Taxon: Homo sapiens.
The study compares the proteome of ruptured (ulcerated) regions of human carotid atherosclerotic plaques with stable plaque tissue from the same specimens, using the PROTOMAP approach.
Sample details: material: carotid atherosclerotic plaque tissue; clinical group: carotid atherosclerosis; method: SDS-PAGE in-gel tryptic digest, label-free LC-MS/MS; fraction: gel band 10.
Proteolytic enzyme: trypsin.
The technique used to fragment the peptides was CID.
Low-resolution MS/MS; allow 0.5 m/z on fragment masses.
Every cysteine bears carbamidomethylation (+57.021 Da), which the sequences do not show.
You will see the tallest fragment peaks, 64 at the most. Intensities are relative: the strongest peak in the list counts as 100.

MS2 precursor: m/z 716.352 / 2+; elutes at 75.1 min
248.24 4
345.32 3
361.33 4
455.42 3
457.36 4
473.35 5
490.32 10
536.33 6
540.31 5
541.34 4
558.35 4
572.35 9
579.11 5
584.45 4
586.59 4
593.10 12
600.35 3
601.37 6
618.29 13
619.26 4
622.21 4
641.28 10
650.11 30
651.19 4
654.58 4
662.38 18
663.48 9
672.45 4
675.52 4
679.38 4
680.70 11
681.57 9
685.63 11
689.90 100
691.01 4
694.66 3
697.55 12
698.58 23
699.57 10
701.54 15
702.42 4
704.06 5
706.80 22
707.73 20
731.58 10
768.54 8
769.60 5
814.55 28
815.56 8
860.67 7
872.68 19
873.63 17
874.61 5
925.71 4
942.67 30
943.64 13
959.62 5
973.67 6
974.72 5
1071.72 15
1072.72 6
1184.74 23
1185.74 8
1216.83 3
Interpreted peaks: 248.24 = y2 +ND, 361.33 = y3 +L, 490.32 = y4 +E, 618.29 = y5 +Q, 731.58 = y6 +L, 860.67 = y7 +E, 959.62 = y8 +V, 1216.83 = y10 +EK, 345.32 = b3 +TNE, 572.35 = b5 +KV, 701.54 = b6 +E, 814.55 = b7 +L, 942.67 = b8 +Q, 1071.72 = b9 +E, 1184.74 = b10 +L, 593.10 = b10++, 650.11 = b11++ +N, 600.35 = y5-H2O, 601.37 = y5-NH3, 455.42 = b4-H2O, 925.71 = b8-NH3, 619.26 = y5 isotope, 702.42 = b6 isotope, 815.56 = b7 isotope, 943.64 = b8 isotope, 1072.72 = b9 isotope, 1185.74 = b10 isotope
Best match: TNEKVELQELND (99%)
Modifications: none | Calculated mass: 1430.6889 Da | Residues the ladder does not order: T1-N2